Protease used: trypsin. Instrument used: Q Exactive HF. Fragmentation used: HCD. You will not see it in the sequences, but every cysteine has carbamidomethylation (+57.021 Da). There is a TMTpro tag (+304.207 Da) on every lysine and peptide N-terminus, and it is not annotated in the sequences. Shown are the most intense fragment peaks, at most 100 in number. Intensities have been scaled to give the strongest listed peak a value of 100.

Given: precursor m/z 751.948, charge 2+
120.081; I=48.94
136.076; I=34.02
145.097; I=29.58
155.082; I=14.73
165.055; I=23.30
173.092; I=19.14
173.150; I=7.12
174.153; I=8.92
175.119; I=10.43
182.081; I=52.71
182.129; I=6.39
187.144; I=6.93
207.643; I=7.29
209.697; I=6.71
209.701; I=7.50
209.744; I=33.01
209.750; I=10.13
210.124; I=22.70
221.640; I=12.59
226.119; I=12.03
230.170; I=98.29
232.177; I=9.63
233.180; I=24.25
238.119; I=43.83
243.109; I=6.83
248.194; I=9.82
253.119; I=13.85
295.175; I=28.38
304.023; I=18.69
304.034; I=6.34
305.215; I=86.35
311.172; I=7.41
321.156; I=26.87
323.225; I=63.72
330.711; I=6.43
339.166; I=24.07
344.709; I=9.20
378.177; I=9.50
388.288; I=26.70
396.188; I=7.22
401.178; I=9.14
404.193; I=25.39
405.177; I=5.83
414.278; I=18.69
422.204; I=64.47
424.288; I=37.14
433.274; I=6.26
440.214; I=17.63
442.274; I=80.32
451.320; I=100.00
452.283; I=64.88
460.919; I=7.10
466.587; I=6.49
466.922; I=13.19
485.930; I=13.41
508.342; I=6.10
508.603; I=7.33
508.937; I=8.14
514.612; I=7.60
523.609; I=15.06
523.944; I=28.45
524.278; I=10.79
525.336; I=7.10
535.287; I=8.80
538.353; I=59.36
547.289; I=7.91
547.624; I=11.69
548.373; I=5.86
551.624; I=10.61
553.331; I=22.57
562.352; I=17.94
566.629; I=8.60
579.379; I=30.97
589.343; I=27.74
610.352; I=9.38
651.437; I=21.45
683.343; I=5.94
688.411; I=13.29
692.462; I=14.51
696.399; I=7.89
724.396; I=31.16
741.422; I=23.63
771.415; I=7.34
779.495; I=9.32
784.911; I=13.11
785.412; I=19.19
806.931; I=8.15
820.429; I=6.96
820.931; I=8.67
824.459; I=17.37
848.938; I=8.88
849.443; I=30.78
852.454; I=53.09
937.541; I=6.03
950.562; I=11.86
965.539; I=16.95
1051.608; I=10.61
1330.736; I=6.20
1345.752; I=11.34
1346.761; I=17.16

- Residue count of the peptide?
  Residues: 8.

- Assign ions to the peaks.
  y1 (451.320), y2 (538.353), y3 (651.437), y4 (779.495), y6 (950.562), y7 (1051.608), b1 (452.283), b2 (553.331), b3 (610.352), b4 (724.396), b5 (852.454), b6 (965.539), a1 (424.288), a2 (525.336), a4 (696.399), a5 (824.459), a6 (937.541), int TGNQ (401.178), Imm-F (120.081), tag ion (305.215)

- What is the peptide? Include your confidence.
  {"FTGNQISK": "99%"}

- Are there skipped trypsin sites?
  No.